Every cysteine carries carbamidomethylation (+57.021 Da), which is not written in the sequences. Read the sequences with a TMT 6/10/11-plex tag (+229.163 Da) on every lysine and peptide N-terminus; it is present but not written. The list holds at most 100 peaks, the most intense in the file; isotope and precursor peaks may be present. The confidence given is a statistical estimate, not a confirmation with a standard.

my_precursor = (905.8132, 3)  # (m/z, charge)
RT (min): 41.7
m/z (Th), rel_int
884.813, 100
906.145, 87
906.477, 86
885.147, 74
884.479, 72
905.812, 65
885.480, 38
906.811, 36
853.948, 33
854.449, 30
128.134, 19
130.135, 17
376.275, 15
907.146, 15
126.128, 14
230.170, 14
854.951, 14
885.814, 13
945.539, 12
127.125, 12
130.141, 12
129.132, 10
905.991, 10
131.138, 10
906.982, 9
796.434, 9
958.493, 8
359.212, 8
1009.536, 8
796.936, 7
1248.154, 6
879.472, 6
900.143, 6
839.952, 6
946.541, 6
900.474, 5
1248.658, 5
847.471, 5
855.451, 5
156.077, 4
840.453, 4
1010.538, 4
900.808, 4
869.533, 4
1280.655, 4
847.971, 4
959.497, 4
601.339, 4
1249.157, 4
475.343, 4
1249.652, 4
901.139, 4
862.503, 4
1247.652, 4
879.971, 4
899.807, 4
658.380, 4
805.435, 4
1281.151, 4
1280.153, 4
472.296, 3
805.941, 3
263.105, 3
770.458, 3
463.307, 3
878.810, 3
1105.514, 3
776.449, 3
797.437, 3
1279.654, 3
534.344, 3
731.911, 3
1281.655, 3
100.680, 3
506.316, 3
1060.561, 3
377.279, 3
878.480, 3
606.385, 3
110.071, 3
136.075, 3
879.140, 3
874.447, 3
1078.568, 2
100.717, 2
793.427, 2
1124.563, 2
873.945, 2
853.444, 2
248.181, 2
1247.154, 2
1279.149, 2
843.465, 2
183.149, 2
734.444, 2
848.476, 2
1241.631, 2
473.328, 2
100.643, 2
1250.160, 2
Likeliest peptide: EIELEDKFEN(deam)M(ox)GAQMVK
ID confidence: very high, 99%
Calculated monoisotopic mass: 2714.4115 Da; Share of listed intensity explained: 83%; Bonds covered: 14 of 16; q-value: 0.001; From protein: Chaperonin GroEL (groL, A0A6P1ZMB9); Protein positions: 58-74; Species: Oceanidesulfovibrio marinus; Order taken from the database: L4-E5, G12-A13
Peaks accounted for: 126.128 -> tag reporter; 127.125 -> tag reporter; 128.134 -> tag reporter; 129.132 -> tag reporter; 130.135 -> tag reporter; 130.141 -> tag reporter; 131.138 -> tag reporter; 230.170 -> tag ion; 359.212 -> b1; 376.275 -> y1; 377.279 -> y1 isotope; 472.296 -> b2; 475.343 -> y2; 601.339 -> b3; 606.385 -> y3; 658.380 -> b7^2+; 731.911 -> b8^2+; 734.444 -> y4; 796.434 -> b9^2+; 796.936 -> b9^2+ isotope; 797.437 -> b9^2+ 2nd isotope; 843.465 -> b5; 847.471 -> y11-CH4SO^2+; 847.971 -> y11-CH4SO^2+ isotope; 848.476 -> y11-CH4SO^2+ 2nd isotope; 853.948 -> b10^2+; 854.449 -> b10^2+ isotope; 854.951 -> b10^2+ 2nd isotope; 855.451 -> b10^2+ 3rd isotope; 862.503 -> y6; 879.472 -> y11^2+; 879.971 -> y11^2+ isotope; 884.479 -> parent-CH4SO^3+; 884.813 -> parent-CH4SO^3+ isotope; 885.147 -> parent-CH4SO^3+ 2nd isotope; 885.480 -> parent-CH4SO^3+ 3rd isotope; 899.807 -> parent-H2O^3+; 900.143 -> parent-H2O^3+ isotope; 900.474 -> parent-H2O^3+ 2nd isotope; 900.808 -> parent-H2O^3+ 3rd isotope; 905.812 -> parent^3+; 906.145 -> parent^3+ isotope; 906.477 -> parent^3+ 2nd isotope; 906.811 -> parent^3+ 3rd isotope; 945.539 -> y7-CH4SO; 946.541 -> y7-CH4SO isotope; 958.493 -> b6; 959.497 -> b6 isotope; 1009.536 -> y7; 1010.538 -> y7 isotope; 1060.561 -> y8-CH4SO; 1124.563 -> y8

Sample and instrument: Taxon: Oceanidesulfovibrio marinus. The sample: run type: fraction series; strain: CS1; material: cells. Enzymatic digestion was performed using trypsin. Peptides were fragmented with HCD and the spectra were recorded on Q Exactive Plus.